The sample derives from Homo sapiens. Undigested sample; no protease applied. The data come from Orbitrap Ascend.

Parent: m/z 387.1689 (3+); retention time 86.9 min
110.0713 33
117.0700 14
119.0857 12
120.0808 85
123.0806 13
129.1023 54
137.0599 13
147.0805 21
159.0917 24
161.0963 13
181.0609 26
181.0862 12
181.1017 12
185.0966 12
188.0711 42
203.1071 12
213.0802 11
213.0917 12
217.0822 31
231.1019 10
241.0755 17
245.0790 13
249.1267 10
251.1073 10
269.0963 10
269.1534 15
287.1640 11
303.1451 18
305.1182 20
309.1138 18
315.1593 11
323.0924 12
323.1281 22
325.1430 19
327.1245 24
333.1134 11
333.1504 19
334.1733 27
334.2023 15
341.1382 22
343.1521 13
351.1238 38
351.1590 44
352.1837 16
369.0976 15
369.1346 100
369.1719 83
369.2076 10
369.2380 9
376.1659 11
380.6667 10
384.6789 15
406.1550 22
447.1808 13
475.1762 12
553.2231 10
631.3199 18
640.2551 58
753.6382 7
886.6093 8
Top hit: DEFKSFCHF (high, 99%)
Mods: none; Calculated mass: 1158.4804 Da; Intensity explained: 24%; Bonds covered: 6 of 8; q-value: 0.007; Taxon: Homo sapiens; Precursor neutral mass: 1158.485 Da
Peak labels:
303.15 → y2
406.16 → y3
553.22 → y4
640.26 → y5
384.68 → y6²⁺
245.08 → b2
376.17 → y6-NH3²⁺
217.08 → a2
475.18 → internal SFCH
110.07 → imm(H)
120.08 → imm(F)